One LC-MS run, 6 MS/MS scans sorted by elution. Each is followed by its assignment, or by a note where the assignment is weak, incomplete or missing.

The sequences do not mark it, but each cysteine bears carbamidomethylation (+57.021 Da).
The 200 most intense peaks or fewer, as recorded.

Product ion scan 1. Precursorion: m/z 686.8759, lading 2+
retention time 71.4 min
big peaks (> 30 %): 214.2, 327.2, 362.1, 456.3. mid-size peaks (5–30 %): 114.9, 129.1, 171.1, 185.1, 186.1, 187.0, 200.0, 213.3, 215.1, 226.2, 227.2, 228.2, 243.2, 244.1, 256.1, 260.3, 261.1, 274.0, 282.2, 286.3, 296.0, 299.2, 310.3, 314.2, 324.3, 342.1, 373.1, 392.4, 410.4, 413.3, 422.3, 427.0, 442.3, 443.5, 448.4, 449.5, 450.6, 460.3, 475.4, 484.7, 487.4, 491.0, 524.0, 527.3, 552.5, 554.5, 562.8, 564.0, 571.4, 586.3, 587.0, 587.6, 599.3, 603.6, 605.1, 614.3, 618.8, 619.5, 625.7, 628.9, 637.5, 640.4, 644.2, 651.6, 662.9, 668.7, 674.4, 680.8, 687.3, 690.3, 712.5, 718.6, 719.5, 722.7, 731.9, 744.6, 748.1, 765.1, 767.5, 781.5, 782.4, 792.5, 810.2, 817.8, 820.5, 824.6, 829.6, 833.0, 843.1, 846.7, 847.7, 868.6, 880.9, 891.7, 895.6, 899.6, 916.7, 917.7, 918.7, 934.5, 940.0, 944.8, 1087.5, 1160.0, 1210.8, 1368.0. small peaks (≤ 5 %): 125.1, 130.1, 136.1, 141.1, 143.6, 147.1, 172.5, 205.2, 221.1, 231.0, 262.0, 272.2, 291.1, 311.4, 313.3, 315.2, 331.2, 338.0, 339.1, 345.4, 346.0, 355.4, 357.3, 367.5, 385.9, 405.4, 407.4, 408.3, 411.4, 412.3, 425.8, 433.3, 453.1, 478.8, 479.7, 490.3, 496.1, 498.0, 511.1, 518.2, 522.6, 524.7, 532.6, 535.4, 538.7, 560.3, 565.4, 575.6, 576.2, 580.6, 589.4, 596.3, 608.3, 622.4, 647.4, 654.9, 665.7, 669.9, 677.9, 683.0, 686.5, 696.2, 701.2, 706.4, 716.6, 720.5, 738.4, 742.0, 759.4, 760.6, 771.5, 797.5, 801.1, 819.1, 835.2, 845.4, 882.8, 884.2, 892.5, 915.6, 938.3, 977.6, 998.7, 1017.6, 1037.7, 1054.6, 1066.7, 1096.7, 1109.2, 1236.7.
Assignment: [Carbamyl]-AVLEAQGSVLTNK, good, 90%
Precursor mass error: +1.1 ppm | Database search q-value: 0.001 | Taxon: Methylorubrum extorquens
Annotated peaks:
147.1: y1
362.1: y3
475.4: y4
718.6: y7
846.7: y8
917.7: y9
214.2: b2
327.2: b3
456.3: b4
527.3: b5
712.5: b7
129.1: y1-H2O
243.2: y2-H2O
781.5: b8-H2O
299.2: a3
918.7: y9 iso1

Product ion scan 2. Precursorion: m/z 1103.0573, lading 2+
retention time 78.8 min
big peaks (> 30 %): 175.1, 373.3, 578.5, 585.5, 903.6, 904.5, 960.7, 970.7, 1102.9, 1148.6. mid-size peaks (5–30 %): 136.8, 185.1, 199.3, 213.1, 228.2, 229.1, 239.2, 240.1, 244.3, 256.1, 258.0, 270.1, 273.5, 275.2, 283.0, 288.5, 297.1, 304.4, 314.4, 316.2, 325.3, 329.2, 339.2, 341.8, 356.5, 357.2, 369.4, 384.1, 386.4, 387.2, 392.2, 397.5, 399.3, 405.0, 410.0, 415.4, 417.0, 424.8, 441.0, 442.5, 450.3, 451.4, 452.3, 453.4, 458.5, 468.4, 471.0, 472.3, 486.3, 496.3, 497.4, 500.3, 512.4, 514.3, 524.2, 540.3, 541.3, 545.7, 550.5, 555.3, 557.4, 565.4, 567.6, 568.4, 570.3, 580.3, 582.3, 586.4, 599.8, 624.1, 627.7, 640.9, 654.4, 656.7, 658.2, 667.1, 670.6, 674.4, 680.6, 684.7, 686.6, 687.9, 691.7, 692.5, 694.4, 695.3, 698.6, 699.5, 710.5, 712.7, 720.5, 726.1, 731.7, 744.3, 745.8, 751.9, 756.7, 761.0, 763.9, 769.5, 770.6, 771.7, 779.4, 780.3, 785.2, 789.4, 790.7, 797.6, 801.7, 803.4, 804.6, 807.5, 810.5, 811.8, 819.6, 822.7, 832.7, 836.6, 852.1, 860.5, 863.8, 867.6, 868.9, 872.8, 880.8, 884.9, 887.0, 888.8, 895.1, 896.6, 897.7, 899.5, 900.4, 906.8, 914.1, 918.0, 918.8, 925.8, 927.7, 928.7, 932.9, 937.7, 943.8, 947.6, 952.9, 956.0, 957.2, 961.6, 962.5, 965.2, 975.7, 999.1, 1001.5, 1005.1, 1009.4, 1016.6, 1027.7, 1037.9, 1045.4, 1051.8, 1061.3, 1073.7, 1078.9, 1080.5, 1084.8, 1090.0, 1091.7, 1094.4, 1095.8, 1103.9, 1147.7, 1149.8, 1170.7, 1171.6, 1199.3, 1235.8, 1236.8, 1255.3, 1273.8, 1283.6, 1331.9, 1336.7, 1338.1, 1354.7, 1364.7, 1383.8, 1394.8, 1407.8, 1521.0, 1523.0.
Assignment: LVDSAVVLATSGMGPDLQM[Oxidation]QR at M+1, firm, 99%
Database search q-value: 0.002 | Taxon: Methylorubrum extorquens
Annotated peaks:
175.1: y1
450.3: y3
578.5: y4
903.6: y7
960.7: y8
1091.7: y9
1148.6: y10
1235.8: y11
1336.7: y12
1407.8: y13
1521.0: y14
810.5: y15++
415.4: b4
486.3: b5
585.5: b6
684.7: b7
797.6: b8
789.4: y6-NH3
397.5: b4-H2O
468.4: b5-H2O
1095.8: b12-H2O
586.4: b6 iso1
961.6: y8 iso1
1149.8: y10 iso1
1236.8: y11 iso1

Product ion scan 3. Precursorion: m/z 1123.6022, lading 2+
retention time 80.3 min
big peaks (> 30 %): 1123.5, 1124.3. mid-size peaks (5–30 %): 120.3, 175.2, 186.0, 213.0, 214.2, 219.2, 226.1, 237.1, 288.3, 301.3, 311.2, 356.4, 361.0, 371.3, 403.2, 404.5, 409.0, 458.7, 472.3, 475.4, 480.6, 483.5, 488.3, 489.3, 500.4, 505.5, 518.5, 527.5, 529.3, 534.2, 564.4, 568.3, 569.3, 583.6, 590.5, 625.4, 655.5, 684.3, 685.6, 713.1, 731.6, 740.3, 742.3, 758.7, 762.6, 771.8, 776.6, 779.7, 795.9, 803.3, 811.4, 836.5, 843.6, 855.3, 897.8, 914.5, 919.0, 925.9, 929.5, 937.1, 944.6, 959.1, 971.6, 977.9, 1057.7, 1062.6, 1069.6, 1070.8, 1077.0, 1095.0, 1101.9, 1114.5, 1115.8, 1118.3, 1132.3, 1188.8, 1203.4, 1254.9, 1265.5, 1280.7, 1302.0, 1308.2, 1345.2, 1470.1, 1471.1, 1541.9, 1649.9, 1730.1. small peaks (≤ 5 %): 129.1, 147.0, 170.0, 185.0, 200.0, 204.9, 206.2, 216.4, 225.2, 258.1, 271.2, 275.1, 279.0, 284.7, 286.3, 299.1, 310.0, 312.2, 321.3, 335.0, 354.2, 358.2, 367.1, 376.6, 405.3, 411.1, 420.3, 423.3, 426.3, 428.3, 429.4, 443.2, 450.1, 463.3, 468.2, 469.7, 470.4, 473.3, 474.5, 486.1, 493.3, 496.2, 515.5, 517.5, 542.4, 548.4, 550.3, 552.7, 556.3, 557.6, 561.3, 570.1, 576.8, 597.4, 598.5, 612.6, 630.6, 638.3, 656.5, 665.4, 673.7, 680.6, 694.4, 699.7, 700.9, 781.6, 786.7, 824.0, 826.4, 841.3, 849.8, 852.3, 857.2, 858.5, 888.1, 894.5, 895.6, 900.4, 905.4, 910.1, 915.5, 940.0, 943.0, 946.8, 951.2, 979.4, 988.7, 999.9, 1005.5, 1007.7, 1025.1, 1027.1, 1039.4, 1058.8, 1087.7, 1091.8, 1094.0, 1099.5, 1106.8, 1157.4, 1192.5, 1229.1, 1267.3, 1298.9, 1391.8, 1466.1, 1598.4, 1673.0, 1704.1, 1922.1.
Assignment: AFANIGSDPALMLTGPVDVTKK at M+1, firm, 99%
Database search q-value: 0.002
Annotated peaks:
376.6: y3
475.4: y4
590.5: y5
786.7: y7
843.6: y8
1302.0: y12
1470.1: y14
219.2: b2
404.5: b4
517.5: b5
776.6: b8
500.4: b5-NH3
944.6: b10 or y9
1114.5: precursor-H2O++
120.3: imm F

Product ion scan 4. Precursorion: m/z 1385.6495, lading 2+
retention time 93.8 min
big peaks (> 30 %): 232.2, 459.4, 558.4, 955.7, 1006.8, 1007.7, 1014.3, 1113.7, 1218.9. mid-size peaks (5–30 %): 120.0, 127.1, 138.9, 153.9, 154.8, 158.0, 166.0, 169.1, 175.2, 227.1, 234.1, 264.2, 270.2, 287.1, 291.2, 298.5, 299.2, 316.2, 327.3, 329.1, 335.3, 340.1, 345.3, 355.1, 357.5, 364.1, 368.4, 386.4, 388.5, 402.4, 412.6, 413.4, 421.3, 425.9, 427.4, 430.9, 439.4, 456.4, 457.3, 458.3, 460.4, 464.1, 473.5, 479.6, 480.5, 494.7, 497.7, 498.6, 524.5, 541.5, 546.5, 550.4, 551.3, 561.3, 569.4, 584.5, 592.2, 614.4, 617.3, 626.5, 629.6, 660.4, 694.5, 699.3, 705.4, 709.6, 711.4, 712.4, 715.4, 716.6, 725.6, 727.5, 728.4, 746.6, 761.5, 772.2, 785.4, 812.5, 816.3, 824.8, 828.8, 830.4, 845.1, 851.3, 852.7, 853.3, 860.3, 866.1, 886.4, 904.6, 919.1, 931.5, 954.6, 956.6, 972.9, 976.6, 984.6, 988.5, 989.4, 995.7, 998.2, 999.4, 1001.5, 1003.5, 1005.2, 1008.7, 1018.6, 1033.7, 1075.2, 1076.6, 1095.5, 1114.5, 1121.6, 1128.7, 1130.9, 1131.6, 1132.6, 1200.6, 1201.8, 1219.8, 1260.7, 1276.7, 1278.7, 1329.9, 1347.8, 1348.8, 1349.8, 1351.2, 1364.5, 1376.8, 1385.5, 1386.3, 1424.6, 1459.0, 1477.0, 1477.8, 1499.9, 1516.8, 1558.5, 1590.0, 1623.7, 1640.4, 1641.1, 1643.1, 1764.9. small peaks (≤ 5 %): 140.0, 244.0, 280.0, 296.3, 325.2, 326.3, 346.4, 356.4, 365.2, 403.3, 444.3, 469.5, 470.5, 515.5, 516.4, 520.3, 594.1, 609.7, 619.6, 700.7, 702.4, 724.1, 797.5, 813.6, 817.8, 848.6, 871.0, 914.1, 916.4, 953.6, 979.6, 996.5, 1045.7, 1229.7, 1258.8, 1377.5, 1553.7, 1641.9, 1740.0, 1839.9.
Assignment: LGTDQAQ[Deamidated]DTTVYEEPDPGFFVNIGR, tentative, 55%; else LGTDQ[Deamidated]AQDTTVYEEPDPGFFVNIGR, speculative, 30%
Annotated peaks (top candidate):
175.2: y1
232.2: y2
345.3: y3
459.4: y4
558.4: y5
705.4: y6
852.7: y7
1006.8: y9
1121.6: y10
1218.9: y11
1347.8: y12
1839.9: y16
715.4: b7
830.4: b8
931.5: b9
1131.6: b11
1764.9: b16
327.3: y3-H2O
569.4: b6-NH3
812.5: b8-H2O
1113.7: b11-H2O
1276.7: b12-H2O
1376.8: precursor-H2O++
460.4: y4 iso1
813.6: b8-H2O iso1
1219.8: y11 iso1
1348.8: y12 iso1

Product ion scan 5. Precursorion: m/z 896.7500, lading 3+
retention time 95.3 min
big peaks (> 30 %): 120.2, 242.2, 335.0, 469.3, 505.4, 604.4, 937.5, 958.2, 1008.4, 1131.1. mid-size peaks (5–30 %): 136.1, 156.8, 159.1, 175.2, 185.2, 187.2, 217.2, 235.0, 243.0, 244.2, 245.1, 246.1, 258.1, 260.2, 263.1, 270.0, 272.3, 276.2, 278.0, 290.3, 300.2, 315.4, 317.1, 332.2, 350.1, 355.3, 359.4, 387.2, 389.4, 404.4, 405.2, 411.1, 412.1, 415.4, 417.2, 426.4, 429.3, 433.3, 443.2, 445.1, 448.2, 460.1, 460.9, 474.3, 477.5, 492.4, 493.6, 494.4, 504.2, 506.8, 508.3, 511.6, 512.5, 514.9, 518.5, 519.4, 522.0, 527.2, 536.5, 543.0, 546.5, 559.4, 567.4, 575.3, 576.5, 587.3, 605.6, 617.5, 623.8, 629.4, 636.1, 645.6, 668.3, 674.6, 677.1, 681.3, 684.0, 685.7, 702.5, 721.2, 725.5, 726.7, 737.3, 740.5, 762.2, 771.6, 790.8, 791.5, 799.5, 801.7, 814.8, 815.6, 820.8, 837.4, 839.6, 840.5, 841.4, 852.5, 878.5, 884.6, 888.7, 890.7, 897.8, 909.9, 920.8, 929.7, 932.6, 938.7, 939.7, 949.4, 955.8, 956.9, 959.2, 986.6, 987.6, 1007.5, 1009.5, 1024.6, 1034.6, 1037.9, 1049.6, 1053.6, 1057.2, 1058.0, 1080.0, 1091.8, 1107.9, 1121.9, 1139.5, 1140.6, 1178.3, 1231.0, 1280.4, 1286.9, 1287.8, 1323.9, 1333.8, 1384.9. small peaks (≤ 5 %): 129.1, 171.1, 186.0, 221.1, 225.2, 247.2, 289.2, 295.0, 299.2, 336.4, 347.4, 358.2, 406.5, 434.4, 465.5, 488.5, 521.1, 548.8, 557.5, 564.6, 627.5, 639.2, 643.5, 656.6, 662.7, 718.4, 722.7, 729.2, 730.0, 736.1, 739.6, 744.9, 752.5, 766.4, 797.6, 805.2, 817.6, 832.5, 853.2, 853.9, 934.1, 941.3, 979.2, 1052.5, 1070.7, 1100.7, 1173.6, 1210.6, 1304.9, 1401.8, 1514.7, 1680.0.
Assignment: [Carbamyl]-AYGLRPIDGPFGDFSDPDGYTSAAR, good, 90%
Precursor mass error: +1.1 ppm | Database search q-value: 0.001 | Taxon: Methylorubrum extorquens
Annotated peaks:
175.2: y1
246.1: y2
404.4: y4
505.4: y5
725.5: y7
840.5: y8
937.5: y9
469.3: y9++
1052.5: y10
1139.5: y11
1401.8: y13
278.0: b2
448.2: b4
604.4: b5
929.7: b8
986.6: b9
300.2: y3-NH3
587.3: b5-NH3
317.1: y3 or b3-H2O
335.0: y6++ or b3
120.2: imm F
136.1: imm Y
605.6: b5 iso1
726.7: y7 iso1
841.4: y8 iso1
938.7: y9 iso1
987.6: b9 iso1

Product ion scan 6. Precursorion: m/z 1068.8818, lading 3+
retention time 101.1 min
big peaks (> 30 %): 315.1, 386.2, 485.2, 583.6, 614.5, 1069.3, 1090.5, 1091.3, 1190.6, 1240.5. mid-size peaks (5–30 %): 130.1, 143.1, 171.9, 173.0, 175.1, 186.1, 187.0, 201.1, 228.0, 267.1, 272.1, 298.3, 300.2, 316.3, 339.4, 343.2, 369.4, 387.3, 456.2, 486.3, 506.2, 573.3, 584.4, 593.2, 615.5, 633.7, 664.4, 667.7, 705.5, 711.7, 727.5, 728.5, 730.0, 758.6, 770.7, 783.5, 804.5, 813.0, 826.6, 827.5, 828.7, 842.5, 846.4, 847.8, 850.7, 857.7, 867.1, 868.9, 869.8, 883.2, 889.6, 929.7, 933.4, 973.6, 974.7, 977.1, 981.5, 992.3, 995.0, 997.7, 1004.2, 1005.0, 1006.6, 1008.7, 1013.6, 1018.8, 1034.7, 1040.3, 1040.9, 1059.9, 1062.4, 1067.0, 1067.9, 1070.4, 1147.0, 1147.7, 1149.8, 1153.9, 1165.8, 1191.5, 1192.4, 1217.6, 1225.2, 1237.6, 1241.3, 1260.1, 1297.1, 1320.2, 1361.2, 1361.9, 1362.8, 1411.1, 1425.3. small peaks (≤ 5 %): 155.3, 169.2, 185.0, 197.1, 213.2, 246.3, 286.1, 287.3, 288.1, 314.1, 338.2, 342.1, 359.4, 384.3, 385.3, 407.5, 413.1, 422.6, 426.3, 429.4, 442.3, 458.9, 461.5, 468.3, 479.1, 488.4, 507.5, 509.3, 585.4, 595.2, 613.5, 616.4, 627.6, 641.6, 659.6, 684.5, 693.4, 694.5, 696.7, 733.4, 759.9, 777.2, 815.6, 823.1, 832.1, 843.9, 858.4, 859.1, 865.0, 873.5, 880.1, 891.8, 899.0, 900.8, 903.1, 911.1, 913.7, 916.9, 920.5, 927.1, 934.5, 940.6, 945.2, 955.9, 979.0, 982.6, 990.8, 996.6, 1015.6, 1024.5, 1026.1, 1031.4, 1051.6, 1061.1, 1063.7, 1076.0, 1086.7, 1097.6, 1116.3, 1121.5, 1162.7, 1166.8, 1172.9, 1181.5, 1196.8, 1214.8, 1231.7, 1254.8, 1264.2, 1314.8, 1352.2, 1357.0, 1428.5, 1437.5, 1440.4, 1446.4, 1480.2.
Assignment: [Carbamyl]-AAEAVEIVSIGDAAEIRDSVPGAEFAPHLAR, good, 90%
Precursor mass error: +0.8 ppm | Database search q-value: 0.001
Annotated peaks:
175.1: y1
246.3: y2
359.4: y3
593.2: y5
664.4: y6
940.6: y8
1165.8: y11
583.6: y11++
1004.2: y19++
1090.5: y21++
1147.0: y22++
1361.2: y26++
186.1: b2
315.1: b3
386.2: b4
485.2: b5
614.5: b6
727.5: b7
826.6: b8
1147.7: y11-H2O
1008.7: b10-H2O
387.3: b4 iso1
615.5: b6 iso1
728.5: b7 iso1
827.5: b8 iso1
1166.8: y11 iso1

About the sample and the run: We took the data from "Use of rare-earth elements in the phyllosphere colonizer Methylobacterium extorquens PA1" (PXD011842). The analysed material came from Methylorubrum extorquens PA1. Experimental condition: strain: PA1; material: bacterial cells. The protease here was trypsin. Peptides were fragmented with HCD and the spectra were recorded on Orbitrap Fusion. Low-resolution MS/MS; allow 0.5 m/z on fragment masses.